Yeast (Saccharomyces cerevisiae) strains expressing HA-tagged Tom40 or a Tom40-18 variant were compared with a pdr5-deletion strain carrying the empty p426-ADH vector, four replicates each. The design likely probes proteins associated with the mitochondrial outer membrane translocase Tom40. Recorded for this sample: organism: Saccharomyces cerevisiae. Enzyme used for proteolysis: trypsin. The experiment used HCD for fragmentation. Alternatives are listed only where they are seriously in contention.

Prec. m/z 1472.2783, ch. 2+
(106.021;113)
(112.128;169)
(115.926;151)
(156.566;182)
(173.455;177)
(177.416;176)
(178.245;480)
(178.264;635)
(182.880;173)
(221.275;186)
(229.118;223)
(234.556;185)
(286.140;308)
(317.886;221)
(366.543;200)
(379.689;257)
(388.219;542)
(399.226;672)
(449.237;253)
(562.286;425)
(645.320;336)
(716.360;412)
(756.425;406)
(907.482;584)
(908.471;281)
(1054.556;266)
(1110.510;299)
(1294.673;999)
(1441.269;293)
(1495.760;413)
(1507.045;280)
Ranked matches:
1. [+42.0106]-ATALYTANDFILISLPQNAQPVTAPGSK: very likely
Mods: acetylation on the N-terminus
Formula: C133H211N33O42
Mass error: +1.1 ppm
Explained intensity: 45%
Bonds covered: 7 of 27
Observed mass: 2942.542 Da
Residues whose order the peaks leave open: A1-A3, T6-F10, I11-L15, P16-Q20, P21-A24, P25-K28
Ions assigned:
* 286.14 = b3
* 388.22 = y4
* 399.23 = b4
* 449.24 = int(TALY)
* 562.29 = b5
* 645.32 = b6-H2O
* 716.36 = b7-H2O
* 756.43 = y8
* 1110.51 = b10
* 1294.67 = y13